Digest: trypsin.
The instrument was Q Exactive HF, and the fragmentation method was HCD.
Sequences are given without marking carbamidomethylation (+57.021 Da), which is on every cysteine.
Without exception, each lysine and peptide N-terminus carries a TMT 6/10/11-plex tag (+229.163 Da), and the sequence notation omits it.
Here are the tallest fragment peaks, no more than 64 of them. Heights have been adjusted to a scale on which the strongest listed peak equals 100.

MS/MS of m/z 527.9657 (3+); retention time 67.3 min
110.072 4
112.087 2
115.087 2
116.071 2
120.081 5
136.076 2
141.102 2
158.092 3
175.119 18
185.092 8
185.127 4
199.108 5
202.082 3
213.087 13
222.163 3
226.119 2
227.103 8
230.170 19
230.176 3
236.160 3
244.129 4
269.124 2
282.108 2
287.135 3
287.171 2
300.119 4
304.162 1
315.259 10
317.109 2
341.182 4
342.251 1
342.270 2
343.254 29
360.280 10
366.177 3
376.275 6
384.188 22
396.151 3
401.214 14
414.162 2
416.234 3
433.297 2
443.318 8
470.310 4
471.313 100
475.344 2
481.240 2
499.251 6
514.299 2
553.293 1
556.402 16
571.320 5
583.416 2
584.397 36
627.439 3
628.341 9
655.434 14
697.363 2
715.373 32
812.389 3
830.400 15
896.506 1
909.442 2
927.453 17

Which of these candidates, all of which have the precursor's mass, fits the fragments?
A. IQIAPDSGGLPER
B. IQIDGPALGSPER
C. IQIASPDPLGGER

The answer is A, IQIAPDSGGLPER.

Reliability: very high
Marked peaks: 112.087 -> immonium R-NH3 | 158.092 -> y1-NH3 | 175.119 -> y1 | 185.092 -> internal PD-CO | 185.127 -> internal IA | 199.108 -> internal PE-CO | 202.082 -> internal SGG | 213.087 -> internal PD | 227.103 -> internal PE | 230.170 -> whole tag | 282.108 -> internal PDS-H2O | 287.135 -> y2-NH3 | 300.119 -> internal PDS | 304.162 -> y2 | 315.259 -> a1 | 317.109 -> internal DSGG | 343.254 -> b1 | 384.188 -> y3-NH3 | 401.214 -> y3 | 414.162 -> internal PDSGG | 443.318 -> a2 | 471.313 -> b2 | 514.299 -> y4 | 556.402 -> a3 | 571.320 -> y5 | 584.397 -> b3 | 627.439 -> a4 | 628.341 -> y6 | 655.434 -> b4 | 697.363 -> y7-H2O | 715.373 -> y7 | 812.389 -> y8-H2O | 830.400 -> y8 | 909.442 -> y9-H2O | 927.453 -> y9